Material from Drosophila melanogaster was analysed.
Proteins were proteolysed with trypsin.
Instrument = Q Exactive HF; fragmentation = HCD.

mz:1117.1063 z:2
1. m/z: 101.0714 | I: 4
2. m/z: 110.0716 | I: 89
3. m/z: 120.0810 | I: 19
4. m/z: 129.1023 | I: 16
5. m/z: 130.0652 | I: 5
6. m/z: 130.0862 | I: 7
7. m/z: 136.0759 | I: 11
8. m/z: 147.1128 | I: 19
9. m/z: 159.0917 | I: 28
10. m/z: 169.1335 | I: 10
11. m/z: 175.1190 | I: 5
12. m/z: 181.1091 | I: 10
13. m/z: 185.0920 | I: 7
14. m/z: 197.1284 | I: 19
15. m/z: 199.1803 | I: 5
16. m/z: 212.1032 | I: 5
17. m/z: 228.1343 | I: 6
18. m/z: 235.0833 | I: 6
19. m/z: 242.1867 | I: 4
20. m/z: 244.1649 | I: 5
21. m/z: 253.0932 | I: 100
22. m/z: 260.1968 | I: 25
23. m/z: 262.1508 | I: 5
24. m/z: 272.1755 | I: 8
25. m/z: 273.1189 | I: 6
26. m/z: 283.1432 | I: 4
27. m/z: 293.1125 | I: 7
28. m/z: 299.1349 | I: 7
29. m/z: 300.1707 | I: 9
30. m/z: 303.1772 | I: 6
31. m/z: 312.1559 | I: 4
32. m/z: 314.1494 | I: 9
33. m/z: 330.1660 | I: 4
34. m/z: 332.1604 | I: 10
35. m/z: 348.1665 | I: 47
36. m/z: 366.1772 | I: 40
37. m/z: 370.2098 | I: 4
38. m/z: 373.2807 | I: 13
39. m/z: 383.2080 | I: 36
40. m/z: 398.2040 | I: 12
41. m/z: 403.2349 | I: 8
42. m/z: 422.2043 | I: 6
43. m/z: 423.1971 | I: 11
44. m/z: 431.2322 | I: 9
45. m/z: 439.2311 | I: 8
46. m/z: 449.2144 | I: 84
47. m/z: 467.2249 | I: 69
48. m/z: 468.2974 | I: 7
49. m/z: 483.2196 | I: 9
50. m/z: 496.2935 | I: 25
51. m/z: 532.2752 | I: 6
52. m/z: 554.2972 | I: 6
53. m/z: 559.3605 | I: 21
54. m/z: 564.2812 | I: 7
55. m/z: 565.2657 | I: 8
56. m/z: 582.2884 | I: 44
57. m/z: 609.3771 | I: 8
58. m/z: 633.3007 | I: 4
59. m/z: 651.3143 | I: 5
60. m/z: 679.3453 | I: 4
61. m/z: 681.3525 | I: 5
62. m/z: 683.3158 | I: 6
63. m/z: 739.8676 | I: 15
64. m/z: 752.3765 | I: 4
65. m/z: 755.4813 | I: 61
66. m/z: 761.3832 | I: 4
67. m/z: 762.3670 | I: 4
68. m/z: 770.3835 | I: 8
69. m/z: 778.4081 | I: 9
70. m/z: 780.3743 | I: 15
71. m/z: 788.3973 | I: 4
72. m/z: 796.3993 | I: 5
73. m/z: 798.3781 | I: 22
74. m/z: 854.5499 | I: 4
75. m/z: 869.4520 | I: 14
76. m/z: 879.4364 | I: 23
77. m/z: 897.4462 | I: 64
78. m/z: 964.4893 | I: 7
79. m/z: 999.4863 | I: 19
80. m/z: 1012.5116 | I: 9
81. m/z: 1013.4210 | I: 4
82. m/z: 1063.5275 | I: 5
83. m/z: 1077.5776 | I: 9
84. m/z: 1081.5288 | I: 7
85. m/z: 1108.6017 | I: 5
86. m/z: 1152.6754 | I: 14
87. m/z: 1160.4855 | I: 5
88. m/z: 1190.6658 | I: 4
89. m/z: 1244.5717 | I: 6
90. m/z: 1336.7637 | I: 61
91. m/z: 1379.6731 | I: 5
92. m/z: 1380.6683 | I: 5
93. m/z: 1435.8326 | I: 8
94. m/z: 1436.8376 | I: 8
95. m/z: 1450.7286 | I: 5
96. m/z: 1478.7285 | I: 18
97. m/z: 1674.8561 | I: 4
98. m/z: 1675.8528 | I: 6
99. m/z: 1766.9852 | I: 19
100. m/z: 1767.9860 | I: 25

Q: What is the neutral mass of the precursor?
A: It is 2232.198 Da, since (m/z − 1.00728) × 2 gives that value.

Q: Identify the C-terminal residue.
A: The residue is lysine (K).

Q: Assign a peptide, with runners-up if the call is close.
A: HDLTPSFVPSPSNVPVWIIK
Estimated probability: 0.99
Other contenders: none in contention

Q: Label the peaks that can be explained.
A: b2 (253.0932), imm(H) (110.0716), b4-H2O (449.2144), b4 (467.2249), b8 (897.4462), y6 (755.4813), y12 (1336.7637), b3-H2O (348.1665), internal PSPSNV (582.2884), b3 (366.1772), internal PVW (383.2080), imm(W) (159.0917), y16 iso1 (1767.9860), internal PVWI (496.2935), y2 (260.1968), b8-H2O (879.4364), b7 (798.3781), y4 (559.3605), y16 (1766.9852), imm(F) (120.0810), internal VP (197.1284), y1 (147.1128), b14 (1478.7285), y1-H2O (129.1023), b7-H2O (780.3743), b14++ (739.8676), y10 (1152.6754), a8 (869.4520), y3 (373.2807), internal PSNV (398.2040), internal PSF (332.1604), internal VP-CO (169.1335), internal PSFV (431.2322), internal PSPSN (483.2196), internal WI (300.1707), internal PSF-H2O (314.1494), a4 (439.2311), a7 (770.3835), y13 iso1 (1436.8376), internal PVWII (609.3771), y13 (1435.8326), internal WI-CO (272.1755), b10 (1081.5288), internal PSN (299.1349), y1-NH3 (130.0862), internal PS (185.0920), b5 (564.2812), b16 iso1 (1675.8528), b2-H2O (235.0833), b10-H2O (1063.5275), b6 (651.3143), a14 (1450.7286), b16 (1674.8561), internal DLT (330.1660), y2-H2O (242.1867), y7 (854.5499), internal DLT-H2O (312.1559), b15++ (788.3973)

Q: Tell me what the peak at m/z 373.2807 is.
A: m/z 373.2807 = y3; the last 3 residues (IIK), charge 1+.

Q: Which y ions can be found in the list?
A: y1, y2, y3, y4, y6, y7, y10, y12, y13 and y16.

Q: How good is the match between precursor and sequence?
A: The computed m/z is 1117.1044; the error is therefore +1.7 ppm.

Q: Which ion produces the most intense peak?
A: m/z 253.0932 corresponds to b2, i.e. the first 2 residues (HD), charge 1+.